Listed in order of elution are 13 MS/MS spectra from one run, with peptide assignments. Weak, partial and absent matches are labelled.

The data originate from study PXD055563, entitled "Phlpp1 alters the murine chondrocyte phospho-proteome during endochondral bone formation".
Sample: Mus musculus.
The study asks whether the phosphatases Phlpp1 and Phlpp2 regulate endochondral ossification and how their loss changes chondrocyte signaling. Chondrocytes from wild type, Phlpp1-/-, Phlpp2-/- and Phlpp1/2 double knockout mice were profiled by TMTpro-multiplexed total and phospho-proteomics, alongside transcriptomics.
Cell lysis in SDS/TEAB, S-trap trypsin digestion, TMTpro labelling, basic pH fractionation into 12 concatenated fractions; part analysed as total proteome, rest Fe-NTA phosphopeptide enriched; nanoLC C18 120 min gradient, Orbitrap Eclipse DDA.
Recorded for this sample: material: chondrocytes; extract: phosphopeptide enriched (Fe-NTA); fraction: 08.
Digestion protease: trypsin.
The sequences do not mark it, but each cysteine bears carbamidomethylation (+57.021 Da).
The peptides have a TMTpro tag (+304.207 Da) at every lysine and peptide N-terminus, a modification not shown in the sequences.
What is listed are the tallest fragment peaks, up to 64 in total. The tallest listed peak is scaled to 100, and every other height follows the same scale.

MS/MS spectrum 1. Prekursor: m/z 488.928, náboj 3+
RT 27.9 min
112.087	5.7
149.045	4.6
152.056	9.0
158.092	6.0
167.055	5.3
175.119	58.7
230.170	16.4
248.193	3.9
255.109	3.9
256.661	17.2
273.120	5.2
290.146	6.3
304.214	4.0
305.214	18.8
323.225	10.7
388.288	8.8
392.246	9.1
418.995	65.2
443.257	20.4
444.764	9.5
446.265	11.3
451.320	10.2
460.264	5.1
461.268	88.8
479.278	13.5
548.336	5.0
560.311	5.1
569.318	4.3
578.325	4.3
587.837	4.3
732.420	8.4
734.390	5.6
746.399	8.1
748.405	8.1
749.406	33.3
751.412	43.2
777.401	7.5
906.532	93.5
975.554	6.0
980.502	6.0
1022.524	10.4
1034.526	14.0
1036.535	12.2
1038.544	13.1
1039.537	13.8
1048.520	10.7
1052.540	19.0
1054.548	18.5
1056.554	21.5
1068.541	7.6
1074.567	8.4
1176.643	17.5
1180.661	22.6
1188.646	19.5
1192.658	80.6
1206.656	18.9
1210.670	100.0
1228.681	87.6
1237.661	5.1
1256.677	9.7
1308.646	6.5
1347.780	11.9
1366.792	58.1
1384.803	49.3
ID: SS[+79.9663]PSKDR
Confidence in the match: moderate
Competing matches: SSPS[+79.9663]KDR (very low)
The peaks do not settle the modification site.
Protein: Probable ATP-dependent RNA helicase DDX23 (Ddx23, D3Z0M9); Protein's organism: Mus musculus; Measured neutral mass: 1463.762 Da
Fragment matches, assuming the first: {"y1": 175.119, "y2": 290.146, "y5": 906.532, "b1": 392.246, "y1-NH3": 158.092, "y2-NH3": 273.120, "y5-H2O 2+": 444.764, "y6-H3PO4": 975.554, "b2-H3PO4": 461.268, "b6-H3PO4": 1192.658, "int. PSKD": 732.420, "R-NH3 immonium": 112.087, "intact tag": 305.214}

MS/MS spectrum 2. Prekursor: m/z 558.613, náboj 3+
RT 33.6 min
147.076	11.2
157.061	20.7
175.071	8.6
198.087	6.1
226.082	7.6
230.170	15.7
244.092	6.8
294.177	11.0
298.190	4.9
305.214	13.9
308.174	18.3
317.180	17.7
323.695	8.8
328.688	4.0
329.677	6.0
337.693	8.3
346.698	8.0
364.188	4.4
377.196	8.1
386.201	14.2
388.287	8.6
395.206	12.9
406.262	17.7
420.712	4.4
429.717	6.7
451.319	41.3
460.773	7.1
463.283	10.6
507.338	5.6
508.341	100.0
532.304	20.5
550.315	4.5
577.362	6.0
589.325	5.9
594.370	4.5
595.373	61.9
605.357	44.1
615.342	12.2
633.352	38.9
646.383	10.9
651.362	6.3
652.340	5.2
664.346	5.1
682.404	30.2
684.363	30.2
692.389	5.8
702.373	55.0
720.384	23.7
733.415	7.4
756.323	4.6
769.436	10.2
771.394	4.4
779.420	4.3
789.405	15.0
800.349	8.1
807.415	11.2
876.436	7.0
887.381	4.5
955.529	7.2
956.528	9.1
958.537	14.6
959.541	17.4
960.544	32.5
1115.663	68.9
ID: TGST[+79.9663]SSSSSGK
Confidence in the match: very low
Competing matches: TGSTS[+79.9663]SSSSGK (very low); TGS[+79.9663]TSSSSSGK (very low); TGSTSS[+79.9663]SSSGK (very low)
The peaks do not settle the modification site.
Protein: Echinoderm microtubule-associated protein-like 1 (Eml1, Q05BC3); Protein's organism: Mus musculus; Measured neutral mass: 1672.817 Da
Fragment matches, assuming the first: {"y1": 451.319, "y2": 508.341, "y3": 595.373, "y3 2+": 298.190, "y4": 682.404, "y5": 769.436, "b1": 406.262, "b2": 463.283, "b3": 550.315, "y3-H2O": 577.362, "b3-H2O": 532.304, "b4-H3PO4": 633.352, "b5-H3PO4": 720.384, "b5-H2O": 800.349, "b6-H3PO4": 807.415, "b6-H2O": 887.381, "intact tag": 305.214}

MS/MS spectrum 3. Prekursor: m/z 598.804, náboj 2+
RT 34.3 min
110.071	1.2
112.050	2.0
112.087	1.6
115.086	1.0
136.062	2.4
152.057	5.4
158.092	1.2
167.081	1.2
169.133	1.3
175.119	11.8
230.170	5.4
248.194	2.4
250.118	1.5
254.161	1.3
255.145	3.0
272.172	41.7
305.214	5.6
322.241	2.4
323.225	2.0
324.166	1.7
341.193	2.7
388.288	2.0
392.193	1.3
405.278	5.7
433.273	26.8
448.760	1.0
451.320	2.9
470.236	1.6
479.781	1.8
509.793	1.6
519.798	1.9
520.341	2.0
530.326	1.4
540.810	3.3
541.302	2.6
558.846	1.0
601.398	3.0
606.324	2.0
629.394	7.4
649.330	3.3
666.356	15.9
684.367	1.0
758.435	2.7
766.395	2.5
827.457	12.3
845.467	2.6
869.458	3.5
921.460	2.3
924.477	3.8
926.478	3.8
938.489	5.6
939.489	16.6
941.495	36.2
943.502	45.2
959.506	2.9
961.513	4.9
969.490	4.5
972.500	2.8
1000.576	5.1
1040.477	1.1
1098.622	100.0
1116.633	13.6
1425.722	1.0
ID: QPVES[+79.9663]PR
Confidence in the match: very high
Protein: Testis-specific Y-encoded-like protein 4 (Tspyl4, Q8VD63); Protein's organism: Mus musculus; Measured neutral mass: 1195.593 Da; Residues whose order the peaks leave open: none
Fragment matches: {"y1": 175.119, "y2": 272.172, "b1": 433.273, "b2": 530.326, "b3": 629.394, "b4": 758.435, "y1-NH3": 158.092, "y2-H2O": 254.161, "y2-NH3": 255.145, "y3-H3PO4": 341.193, "y4-H3PO4": 470.236, "y6-H3PO4": 666.356, "b5-H3PO4": 827.457, "a1": 405.278, "a3": 601.398, "R-NH3 immonium": 112.087, "intact tag": 305.214}

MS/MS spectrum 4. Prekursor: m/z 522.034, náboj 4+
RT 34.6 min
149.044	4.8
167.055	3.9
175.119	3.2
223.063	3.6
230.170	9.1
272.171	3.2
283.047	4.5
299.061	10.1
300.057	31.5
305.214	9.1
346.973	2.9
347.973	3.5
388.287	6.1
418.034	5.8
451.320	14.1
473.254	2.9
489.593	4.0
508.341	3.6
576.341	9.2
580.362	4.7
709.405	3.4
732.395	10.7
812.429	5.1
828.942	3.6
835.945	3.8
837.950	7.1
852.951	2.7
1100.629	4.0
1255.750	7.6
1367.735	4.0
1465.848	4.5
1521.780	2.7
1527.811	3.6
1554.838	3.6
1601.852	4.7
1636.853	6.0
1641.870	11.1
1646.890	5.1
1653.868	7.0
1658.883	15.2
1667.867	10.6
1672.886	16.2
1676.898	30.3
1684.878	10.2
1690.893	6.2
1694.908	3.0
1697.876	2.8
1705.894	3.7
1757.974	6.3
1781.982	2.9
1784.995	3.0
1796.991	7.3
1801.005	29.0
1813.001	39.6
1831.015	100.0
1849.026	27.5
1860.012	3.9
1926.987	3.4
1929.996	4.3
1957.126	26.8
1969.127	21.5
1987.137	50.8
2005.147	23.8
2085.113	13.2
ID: RDSS[+79.9663]GGKEEK
Confidence in the match: low
Competing matches: RDS[+79.9663]SGGKEEK (very low)
The peaks do not settle the modification site.
Protein: THO complex subunit 2 (Thoc2, B1AZI6); Protein's organism: Mus musculus; Measured neutral mass: 2084.107 Da
Fragment matches, assuming the first: {"y1": 451.320, "y2": 580.362, "y3": 709.405, "y6": 1255.750, "b2": 576.341, "b4-H3PO4": 732.395, "precursor": 2085.113, "intact tag": 305.214}

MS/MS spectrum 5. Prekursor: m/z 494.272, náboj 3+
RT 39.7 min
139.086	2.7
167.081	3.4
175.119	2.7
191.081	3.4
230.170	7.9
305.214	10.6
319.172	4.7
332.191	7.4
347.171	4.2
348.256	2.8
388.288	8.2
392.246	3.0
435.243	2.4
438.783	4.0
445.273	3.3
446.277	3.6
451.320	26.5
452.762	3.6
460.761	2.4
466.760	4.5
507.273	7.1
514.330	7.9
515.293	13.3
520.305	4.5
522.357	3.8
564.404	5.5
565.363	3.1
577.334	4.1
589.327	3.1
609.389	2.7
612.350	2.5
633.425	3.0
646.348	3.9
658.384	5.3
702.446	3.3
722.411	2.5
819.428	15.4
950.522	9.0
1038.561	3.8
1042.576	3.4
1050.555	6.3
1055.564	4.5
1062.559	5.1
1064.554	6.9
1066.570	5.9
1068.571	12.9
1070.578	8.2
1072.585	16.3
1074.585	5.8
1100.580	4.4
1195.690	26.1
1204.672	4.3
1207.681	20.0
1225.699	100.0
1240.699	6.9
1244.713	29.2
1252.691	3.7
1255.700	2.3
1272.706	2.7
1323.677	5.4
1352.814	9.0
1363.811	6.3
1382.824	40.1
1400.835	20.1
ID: SDRSS[+79.9663]LK
Confidence in the match: low
Competing matches: SDRS[+79.9663]SLK (very low)
The peaks do not settle the modification site.
Measured neutral mass: 1479.794 Da
Fragment matches, assuming the first: {"y1": 451.320, "y2": 564.404, "b1": 392.246, "b2": 507.273, "b3 2+": 332.191, "y3-H3PO4": 633.425, "y5-H3PO4 2+": 438.783, "b3-NH3": 646.348, "b5-H3PO4": 819.428, "b6-H3PO4 2+": 466.760, "intact tag": 305.214}

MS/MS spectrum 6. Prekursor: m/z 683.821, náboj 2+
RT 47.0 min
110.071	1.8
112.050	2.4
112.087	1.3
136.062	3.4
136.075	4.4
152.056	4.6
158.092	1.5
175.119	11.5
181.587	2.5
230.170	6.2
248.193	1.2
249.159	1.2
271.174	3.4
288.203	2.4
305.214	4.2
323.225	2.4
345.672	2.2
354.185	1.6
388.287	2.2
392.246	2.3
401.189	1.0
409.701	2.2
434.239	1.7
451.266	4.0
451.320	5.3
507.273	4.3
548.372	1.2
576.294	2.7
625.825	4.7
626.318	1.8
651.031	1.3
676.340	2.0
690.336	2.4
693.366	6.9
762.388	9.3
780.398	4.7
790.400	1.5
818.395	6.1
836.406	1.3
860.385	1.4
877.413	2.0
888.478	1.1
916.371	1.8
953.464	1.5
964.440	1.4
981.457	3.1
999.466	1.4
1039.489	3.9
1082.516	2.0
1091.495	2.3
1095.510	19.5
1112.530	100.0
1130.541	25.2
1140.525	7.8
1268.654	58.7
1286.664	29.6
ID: SDS[+79.9663]NQYIR
Confidence in the match: very high
Protein: Ecotropic viral integration site 5 protein (Evi5, P97366); Protein's organism: Mus musculus; Measured neutral mass: 1365.627 Da; Residues whose order the peaks leave open: N4-Q5
Fragment matches: {"y1": 175.119, "y2": 288.203, "y3": 451.266, "y5": 693.366, "b1": 392.246, "b2": 507.273, "b5": 916.371, "y1-NH3": 158.092, "y2-NH3": 271.174, "y3-NH3": 434.239, "y5-NH3": 676.340, "y6-H3PO4": 762.388, "y7-H3PO4": 877.413, "b3-H3PO4": 576.294, "b4-H3PO4": 690.336, "b5-H3PO4": 818.395, "b6-H3PO4": 981.457, "R-NH3 immonium": 112.087, "Y immonium": 136.075, "intact tag": 305.214}

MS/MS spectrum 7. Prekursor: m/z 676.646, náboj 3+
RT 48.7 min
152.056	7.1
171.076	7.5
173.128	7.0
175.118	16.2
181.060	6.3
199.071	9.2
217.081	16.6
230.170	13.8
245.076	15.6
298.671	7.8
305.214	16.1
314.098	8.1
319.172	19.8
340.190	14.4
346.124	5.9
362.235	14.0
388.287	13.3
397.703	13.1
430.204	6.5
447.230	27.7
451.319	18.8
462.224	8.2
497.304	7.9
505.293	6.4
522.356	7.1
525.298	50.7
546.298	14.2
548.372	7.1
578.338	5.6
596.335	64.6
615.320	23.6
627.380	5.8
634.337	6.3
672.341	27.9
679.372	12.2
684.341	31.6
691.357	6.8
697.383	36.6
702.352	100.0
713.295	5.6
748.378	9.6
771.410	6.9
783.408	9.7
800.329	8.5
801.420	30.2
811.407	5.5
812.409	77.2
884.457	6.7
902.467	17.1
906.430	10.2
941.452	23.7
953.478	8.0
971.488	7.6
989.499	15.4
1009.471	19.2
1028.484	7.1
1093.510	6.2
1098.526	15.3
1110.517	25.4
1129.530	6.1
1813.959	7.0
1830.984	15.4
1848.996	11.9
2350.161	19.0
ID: GYATDESTVSS[+79.9663]VQGSR
Confidence in the match: very high
Protein: RNA-binding protein FXR1 (Fxr1, Q61584); Protein's organism: Mus musculus; Measured neutral mass: 2026.916 Da; Residues whose order the peaks leave open: G14-S15
Fragment matches: {"y1": 175.118, "y3": 319.172, "y4": 447.230, "y5": 546.298, "y6": 713.295, "y7": 800.329, "b1": 362.235, "b2": 525.298, "b3": 596.335, "b4": 697.383, "b5": 812.409, "b6": 941.452, "b7": 1028.484, "b8": 1129.530, "y4-NH3": 430.204, "y6-H3PO4": 615.320, "y7-H3PO4": 702.352, "y8-H3PO4": 801.420, "y9-H3PO4": 902.467, "y10-H3PO4": 989.499, "b4-H2O": 679.372, "a2": 497.304, "int. TD-H2O": 199.071, "int. TD": 217.081, "int. DE": 245.076, "int. TDE": 346.124, "intact tag": 305.214}

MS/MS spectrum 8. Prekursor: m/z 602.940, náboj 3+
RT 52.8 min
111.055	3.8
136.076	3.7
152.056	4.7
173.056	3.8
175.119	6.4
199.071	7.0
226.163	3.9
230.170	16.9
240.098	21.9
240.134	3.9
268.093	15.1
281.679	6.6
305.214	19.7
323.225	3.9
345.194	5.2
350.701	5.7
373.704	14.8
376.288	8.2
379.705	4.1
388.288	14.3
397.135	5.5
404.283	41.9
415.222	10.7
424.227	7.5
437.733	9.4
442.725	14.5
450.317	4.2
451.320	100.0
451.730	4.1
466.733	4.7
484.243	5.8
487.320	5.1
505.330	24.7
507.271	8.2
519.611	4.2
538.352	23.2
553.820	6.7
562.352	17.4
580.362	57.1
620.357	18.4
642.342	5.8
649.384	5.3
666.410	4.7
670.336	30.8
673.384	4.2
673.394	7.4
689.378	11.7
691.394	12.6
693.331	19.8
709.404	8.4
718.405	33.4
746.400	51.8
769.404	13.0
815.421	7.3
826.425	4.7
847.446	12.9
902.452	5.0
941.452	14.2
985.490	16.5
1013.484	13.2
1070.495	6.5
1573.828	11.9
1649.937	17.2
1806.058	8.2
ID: VTDS[+79.9663]GSS[+79.9663]EEK
Confidence in the match: moderate
Competing matches: VTDS[+79.9663]GS[+79.9663]SEEK (very low)
The peaks do not settle the modification site.
Protein: Osteopontin (Spp1, P10923); Protein's organism: Mus musculus; Measured neutral mass: 1805.798 Da
Fragment matches, assuming the first: {"y1": 451.320, "y1 2+": 226.163, "y2": 580.362, "y3": 709.404, "b1": 404.283, "b2": 505.330, "b3": 620.357, "y2-H2O": 562.352, "y2-H2O 2+": 281.679, "y3-H2O": 691.394, "b2-H2O": 487.320, "b4-H3PO4": 689.378, "b5-H3PO4": 746.400, "a1": 376.288, "intact tag": 305.214}

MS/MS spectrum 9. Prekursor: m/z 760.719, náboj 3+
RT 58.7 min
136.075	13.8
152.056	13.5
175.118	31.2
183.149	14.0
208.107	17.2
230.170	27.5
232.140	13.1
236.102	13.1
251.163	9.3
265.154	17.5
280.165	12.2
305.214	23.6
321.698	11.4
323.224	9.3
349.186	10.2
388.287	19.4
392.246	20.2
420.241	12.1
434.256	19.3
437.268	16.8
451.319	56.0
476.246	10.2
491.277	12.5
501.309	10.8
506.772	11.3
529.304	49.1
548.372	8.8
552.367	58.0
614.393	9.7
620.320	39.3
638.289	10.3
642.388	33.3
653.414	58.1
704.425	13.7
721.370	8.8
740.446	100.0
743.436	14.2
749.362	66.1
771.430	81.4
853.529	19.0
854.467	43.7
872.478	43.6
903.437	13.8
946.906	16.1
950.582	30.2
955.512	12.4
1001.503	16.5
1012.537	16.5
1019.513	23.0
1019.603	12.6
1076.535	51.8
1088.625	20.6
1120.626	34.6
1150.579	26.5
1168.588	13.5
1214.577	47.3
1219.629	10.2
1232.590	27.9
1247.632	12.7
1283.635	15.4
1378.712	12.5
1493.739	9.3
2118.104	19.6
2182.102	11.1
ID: SHLETM[+15.9949]GSS[+79.9663]PLSTTK
Confidence in the match: high
Competing matches: SHLETM[+15.9949]GS[+79.9663]SPLSTTK (very low)
The peaks do not settle the modification site.
Protein: Serine/threonine-protein kinase 11-interacting protein (Stk11ip, Q3TAA7); Protein's organism: Mus musculus; Measured neutral mass: 2279.135 Da; Residues whose order the peaks leave open: S8-S9
Fragment matches, assuming the first: {"y1": 451.319, "y2": 552.367, "y3": 653.414, "y4": 740.446, "y5": 853.529, "y6": 950.582, "b1": 392.246, "b2": 529.304, "b2 2+": 265.154, "b3": 642.388, "b3 2+": 321.698, "b4": 771.430, "b5": 872.478, "b6": 1019.513, "b7": 1076.535, "y7-H3PO4": 1019.603, "b5-H2O": 854.467, "b6-CH4SO": 955.512, "b6-H2O": 1001.503, "b7-CH4SO": 1012.537, "b9-H3PO4": 1232.590, "a2": 501.309, "a3": 614.393, "a4": 743.436, "intact tag": 305.214}

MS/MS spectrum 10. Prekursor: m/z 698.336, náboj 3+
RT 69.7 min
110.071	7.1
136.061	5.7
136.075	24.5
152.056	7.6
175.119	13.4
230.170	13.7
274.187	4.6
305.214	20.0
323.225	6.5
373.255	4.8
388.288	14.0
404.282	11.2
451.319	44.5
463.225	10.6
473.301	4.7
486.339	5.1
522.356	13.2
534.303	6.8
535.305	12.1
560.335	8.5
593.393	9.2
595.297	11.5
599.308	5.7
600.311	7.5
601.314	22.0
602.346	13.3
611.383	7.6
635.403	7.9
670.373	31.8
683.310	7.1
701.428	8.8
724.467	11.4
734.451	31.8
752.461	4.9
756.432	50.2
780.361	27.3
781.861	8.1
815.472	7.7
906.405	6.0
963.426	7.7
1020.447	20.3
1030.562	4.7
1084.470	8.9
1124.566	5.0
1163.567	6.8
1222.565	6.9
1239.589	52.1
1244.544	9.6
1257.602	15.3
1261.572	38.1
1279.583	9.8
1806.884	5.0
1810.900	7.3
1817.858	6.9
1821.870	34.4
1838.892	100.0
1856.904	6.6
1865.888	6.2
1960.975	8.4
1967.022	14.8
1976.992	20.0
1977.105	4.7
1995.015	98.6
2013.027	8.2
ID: S[+79.9663]LDM[+15.9949]TDNTNSQLVVR
Confidence in the match: high
Protein: Rho guanine nucleotide exchange factor 7 (Arhgef7, Q9ES28); Protein's organism: Mus musculus; Measured neutral mass: 2091.986 Da; Residues whose order the peaks leave open: S1-D6, N7-T8, S10-Q11
Fragment matches: {"y1": 175.119, "y2": 274.187, "y3": 373.255, "y4": 486.339, "y6": 701.428, "y7": 815.472, "y9": 1030.562, "b3-H3PO4": 602.346, "intact tag": 305.214}

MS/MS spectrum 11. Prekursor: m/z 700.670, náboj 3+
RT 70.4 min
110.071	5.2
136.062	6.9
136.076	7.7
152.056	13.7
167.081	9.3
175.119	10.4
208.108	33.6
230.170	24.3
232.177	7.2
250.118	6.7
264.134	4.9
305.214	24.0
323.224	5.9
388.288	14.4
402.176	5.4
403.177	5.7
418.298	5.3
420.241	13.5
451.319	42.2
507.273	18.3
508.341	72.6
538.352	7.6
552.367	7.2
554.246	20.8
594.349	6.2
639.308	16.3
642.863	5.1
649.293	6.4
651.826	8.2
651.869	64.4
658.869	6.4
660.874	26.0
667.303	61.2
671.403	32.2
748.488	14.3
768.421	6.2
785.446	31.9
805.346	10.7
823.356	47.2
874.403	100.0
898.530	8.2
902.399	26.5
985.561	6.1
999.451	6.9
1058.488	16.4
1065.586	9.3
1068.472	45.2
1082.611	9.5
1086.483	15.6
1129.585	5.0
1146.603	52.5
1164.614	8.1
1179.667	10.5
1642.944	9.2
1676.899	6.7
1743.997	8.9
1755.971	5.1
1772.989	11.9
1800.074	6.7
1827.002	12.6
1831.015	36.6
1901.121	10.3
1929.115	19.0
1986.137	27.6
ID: DSCSS[+79.9663]PPSLNYGK
Confidence in the match: high
Competing matches: DSCS[+79.9663]SPPSLNYGK (very low)
The peaks do not settle the modification site.
Protein: Protein Shroom2 (Shroom2, A2ALU4); Protein's organism: Mus musculus; Measured neutral mass: 2098.988 Da; Residues whose order the peaks leave open: S4-S5
Fragment matches, assuming the first: {"y1": 451.319, "y2": 508.341, "y3": 671.403, "y4": 785.446, "y5": 898.530, "y6": 985.561, "y7": 1082.611, "y8": 1179.667, "b1": 420.241, "b2": 507.273, "b3": 667.303, "y4-NH3": 768.421, "y7-NH3": 1065.586, "b3-H2O": 649.293, "b5-H3PO4": 823.356, "a3": 639.308, "Y immonium": 136.076, "intact tag": 305.214}

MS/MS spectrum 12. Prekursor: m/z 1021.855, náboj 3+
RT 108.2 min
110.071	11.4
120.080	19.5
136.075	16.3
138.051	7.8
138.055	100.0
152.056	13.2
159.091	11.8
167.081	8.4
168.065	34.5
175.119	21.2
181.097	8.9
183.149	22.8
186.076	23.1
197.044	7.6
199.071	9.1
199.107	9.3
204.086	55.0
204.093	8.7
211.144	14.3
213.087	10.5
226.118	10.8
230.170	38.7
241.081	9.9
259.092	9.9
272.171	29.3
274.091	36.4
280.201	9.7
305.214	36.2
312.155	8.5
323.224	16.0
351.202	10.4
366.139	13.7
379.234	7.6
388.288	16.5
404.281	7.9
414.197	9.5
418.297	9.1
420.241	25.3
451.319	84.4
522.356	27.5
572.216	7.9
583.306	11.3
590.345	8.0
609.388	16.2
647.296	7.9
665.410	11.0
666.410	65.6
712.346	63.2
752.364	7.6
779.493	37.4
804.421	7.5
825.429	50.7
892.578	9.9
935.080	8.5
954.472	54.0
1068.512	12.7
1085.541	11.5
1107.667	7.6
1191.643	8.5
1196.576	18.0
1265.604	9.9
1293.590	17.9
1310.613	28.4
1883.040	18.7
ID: DYEIENQNPLAS[+79.9663]PTNTLLGSAK
Confidence in the match: high
Competing matches: DYEIENQNPLASPT[+79.9663]NTLLGSAK (very low)
The peaks do not settle the modification site.
Protein: FMR1-interacting protein NUFIP2 (Nufip2, Q5F2E7); Protein's organism: Mus musculus; Measured neutral mass: 3062.543 Da; Residues whose order the peaks leave open: P9-T14, N15-T16
Fragment matches, assuming the first: {"y1": 451.319, "y2": 522.356, "y3": 609.388, "y4": 666.410, "y5": 779.493, "y6": 892.578, "y8": 1107.667, "b1": 420.241, "b2": 583.306, "b3": 712.346, "b4": 825.429, "b5": 954.472, "b6": 1068.512, "b7": 1196.576, "b8": 1310.613, "b8-NH3": 1293.590, "int. PT-H2O": 181.097, "int. PL-CO": 183.149, "int. PT": 199.107, "int. PL": 211.144, "int. PTNT": 414.197, "Y immonium": 136.075, "intact tag": 305.214}

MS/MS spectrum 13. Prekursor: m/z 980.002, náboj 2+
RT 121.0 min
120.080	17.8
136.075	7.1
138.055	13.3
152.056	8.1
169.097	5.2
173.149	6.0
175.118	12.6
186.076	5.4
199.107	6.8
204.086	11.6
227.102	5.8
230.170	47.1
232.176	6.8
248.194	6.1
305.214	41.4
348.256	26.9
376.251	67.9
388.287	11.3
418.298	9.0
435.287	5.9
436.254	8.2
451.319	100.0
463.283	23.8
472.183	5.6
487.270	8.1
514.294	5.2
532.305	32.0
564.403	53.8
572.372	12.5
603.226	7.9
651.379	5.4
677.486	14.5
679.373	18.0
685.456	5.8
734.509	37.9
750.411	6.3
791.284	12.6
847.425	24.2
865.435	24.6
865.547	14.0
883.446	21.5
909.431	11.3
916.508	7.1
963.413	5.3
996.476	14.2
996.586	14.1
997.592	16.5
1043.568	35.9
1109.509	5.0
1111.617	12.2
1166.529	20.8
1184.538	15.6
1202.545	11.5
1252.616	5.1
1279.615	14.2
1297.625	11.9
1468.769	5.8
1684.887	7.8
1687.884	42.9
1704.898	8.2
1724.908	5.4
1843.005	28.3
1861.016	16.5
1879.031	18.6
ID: ASS[+79.9663]FADMMGILK
Confidence in the match: very high
Protein: Mitochondrial fission regulator 1-like (Mtfr1l, Q9CWE0); Protein's organism: Mus musculus; Measured neutral mass: 1957.989 Da; Residues whose order the peaks leave open: S3-A5
Fragment matches: {"y1": 451.319, "y2": 564.403, "y3": 677.486, "y4": 734.509, "y5": 865.547, "y6": 996.586, "y7": 1111.617, "b1": 376.251, "b2": 463.283, "b6": 963.413, "b3-H3PO4": 532.305, "b4-H3PO4": 679.373, "b5-H3PO4": 750.411, "b6-H3PO4": 865.435, "b7-H3PO4": 996.476, "b9-H3PO4": 1184.538, "b10-H3PO4": 1297.625, "a1": 348.256, "a2": 435.287, "F immonium": 120.080, "intact tag": 305.214, "y6 isotope": 997.592}